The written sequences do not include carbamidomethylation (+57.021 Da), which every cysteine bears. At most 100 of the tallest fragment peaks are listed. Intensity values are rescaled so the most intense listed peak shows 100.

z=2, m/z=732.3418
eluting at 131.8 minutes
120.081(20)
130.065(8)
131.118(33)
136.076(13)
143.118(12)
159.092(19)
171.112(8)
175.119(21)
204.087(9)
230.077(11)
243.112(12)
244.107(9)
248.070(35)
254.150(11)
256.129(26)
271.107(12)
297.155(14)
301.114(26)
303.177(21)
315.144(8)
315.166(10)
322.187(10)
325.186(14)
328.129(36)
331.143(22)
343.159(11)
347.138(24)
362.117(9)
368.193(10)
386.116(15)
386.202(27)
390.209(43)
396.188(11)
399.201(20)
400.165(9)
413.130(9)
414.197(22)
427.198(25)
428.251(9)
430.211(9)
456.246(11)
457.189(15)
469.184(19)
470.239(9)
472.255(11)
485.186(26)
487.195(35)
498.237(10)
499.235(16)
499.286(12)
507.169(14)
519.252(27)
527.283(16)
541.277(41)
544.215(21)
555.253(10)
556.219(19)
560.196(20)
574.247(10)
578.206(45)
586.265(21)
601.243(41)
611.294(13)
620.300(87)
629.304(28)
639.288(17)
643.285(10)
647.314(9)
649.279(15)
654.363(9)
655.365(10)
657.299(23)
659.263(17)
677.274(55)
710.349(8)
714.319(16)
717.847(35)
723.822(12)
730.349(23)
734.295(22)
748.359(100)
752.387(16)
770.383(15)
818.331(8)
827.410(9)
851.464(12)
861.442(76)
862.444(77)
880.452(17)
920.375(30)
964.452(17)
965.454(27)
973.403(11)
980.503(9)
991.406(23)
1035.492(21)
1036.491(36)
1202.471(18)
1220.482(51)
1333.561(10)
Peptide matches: {"SCVCAVGWAGNGIL": "firm"}
Monoisotopic mass: 1462.6697 Da | Matched intensity: 19% | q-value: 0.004 | Source protein: Cartilage oligomeric matrix protein (COMP, P49747) | Protein's organism: Homo sapiens | Peptide ends: one end was not made by the enzyme
Ion assignments: 677.274 b6, 578.206 b5, 248.070 b2, 920.375 b8, 347.138 b3, 991.406 b9, 734.295 b7, 560.196 b5-H2O, 159.092 imm. W, 1202.471 b12-NH3, 659.263 b6-H2O, 527.283 y6-NH3, 770.383 y8-NH3, 649.279 a6, 507.169 b4, 723.822 parent-NH3++, 973.403 b9-H2O, 456.246 y5-NH3

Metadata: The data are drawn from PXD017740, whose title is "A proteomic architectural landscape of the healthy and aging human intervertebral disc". Species: Homo sapiens. Protein cleavage by trypsin. Fragmentation was carried out by HCD, with Orbitrap Fusion Lumos as the instrument.